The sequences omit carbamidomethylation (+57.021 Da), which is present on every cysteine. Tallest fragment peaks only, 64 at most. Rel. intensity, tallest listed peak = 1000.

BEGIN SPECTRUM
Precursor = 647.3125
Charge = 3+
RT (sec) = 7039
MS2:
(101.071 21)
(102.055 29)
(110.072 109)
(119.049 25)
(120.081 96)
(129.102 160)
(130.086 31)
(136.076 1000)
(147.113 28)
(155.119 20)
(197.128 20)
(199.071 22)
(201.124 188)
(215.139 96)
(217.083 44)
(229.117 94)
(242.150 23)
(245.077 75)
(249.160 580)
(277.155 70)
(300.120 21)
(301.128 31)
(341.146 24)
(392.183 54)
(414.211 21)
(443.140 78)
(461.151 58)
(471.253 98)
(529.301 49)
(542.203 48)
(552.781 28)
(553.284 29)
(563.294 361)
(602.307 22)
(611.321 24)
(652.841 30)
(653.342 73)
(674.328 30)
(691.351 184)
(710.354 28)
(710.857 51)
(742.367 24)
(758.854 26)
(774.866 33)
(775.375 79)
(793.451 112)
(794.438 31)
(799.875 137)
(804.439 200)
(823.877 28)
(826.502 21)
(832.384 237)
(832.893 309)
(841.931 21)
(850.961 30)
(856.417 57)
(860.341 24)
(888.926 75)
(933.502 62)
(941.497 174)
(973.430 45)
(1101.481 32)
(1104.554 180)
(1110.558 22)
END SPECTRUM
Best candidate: YLDEDTVYHLQPSGRF
Estimated confidence: 0.99
Runners-up: -
Modifications: none
Molecular formula: C88H126N22O28
Monoisotopic mass: 1938.9112 Da
Identified fragments: 136.08 Imm-Y | 249.16 a(2) | 563.29 y(5) | 832.89 y(14) 2+ iso1 | 832.38 y(14) 2+ | 804.44 y(7) | 201.12 internal TV | 691.35 y(6) | 1104.55 y(9) | 941.50 y(8) | 110.07 Imm-H | 471.25 y(8) 2+ | 120.08 Imm-F | 229.12 internal LD | 888.93 y(15) 2+ | 245.08 internal DE | 277.16 b(2) | 461.15 internal DEDT | 392.18 b(3) | 217.08 internal DT | 774.87 y(13) 2+ | 301.13 internal YH | 652.84 y(11) 2+ | 674.33 y(6)-NH3 | 553.28 y(9) 2+ iso1 | 102.06 Imm-E | 552.78 y(9) 2+ | 823.88 y(14)-NH3 2+ | 710.35 y(12) 2+ | 242.15 internal LQ | 602.31 y(10) 2+ | 199.07 internal DT-H2O | 101.07 Imm-Q | 414.21 internal YHL

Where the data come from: The sample was sourced from Homo sapiens. Recorded for this sample: method: Q Exactive, LC-MS/MS. How were the ions fragmented? By HCD.